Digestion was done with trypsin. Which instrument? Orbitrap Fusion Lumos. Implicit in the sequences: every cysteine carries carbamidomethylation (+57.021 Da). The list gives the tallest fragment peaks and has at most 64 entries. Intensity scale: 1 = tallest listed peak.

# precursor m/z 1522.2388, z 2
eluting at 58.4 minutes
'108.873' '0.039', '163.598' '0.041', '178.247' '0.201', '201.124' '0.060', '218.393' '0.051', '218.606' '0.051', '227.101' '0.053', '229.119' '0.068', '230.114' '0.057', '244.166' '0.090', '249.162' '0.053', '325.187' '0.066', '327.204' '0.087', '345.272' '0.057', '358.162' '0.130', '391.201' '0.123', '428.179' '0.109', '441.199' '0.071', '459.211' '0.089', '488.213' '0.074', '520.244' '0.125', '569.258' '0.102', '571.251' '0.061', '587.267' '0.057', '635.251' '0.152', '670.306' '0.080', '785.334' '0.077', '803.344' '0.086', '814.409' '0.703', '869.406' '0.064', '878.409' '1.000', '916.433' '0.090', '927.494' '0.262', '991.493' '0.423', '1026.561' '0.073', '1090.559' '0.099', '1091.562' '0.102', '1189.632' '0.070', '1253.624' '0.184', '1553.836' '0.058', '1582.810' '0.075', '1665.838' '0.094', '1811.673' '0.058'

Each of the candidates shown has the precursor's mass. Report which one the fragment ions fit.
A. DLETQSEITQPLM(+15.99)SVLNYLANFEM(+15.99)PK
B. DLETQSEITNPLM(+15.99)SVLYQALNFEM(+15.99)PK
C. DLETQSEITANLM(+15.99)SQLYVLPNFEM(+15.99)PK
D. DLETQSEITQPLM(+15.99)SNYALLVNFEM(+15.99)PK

Candidate C, DLETQSEITANLM(+15.99)SQLYVLPNFEM(+15.99)PK.

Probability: 99%
Peak assignments: y2 244.166 | y3 391.201 | y4 520.244 | y7 878.409 | y8 991.493 | y9 1090.559 | y10 1253.624 | b2 229.119 | b3 358.162 | b4 459.211 | b5 587.267 | b7 803.344 | b8 916.433 | y3-CH4SO 327.204 | y7-CH4SO 814.409 | y8-CH4SO 927.494 | y9-CH4SO 1026.561 | y10-CH4SO 1189.632 | b4-H2O 441.199 | b5-H2O 569.258 | b7-H2O 785.334 | a2 201.124 | internal TQ 230.114 | internal LPN 325.187 | internal PNFE 488.213 | internal PNFEM(+15.99) 635.251 | y9 iso1 1091.562